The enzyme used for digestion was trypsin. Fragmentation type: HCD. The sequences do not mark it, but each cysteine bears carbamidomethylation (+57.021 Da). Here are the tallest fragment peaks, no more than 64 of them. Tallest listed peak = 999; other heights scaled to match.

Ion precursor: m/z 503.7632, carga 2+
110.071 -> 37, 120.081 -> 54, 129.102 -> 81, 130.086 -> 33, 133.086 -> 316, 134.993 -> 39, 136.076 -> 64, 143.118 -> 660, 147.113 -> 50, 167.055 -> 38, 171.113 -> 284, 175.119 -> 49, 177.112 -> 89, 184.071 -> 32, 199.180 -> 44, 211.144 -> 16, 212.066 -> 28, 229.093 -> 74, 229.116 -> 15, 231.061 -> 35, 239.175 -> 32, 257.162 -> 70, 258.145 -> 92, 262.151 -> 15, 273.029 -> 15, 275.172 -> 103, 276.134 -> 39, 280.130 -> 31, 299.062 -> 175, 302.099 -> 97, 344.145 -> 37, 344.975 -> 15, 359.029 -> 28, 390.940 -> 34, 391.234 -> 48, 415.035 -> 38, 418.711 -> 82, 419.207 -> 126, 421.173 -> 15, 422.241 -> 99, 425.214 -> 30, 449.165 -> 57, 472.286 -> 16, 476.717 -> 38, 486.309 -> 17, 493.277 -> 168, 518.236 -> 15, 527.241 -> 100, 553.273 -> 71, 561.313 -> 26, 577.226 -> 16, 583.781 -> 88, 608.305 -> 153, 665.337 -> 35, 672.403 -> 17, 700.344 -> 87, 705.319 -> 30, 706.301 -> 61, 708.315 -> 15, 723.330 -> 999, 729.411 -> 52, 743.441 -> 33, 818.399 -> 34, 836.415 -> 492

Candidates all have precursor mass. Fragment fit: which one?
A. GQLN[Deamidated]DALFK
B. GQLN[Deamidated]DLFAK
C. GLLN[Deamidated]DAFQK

Choice C (GLLN[Deamidated]DAFQK).

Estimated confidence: 99%
Ions assigned: 120.081: imm F | 129.102: y1-H2O | 130.086: y1-NH3 | 143.118: a2 | 147.113: y1 | 171.113: b2 | 231.061: int. N[Deamidated]D | 257.162: y2-H2O | 258.145: y2-NH3 | 275.172: y2 | 276.134: int. FQ | 302.099: int. N[Deamidated]DA | 344.145: int. LN[Deamidated]D | 418.711: y7^2+ | 422.241: y3 | 449.165: int. N[Deamidated]DAF | 493.277: y4 | 608.305: y5 | 705.319: y6-H2O | 706.301: y6-NH3 | 723.330: y6 | 818.399: y7-H2O | 836.415: y7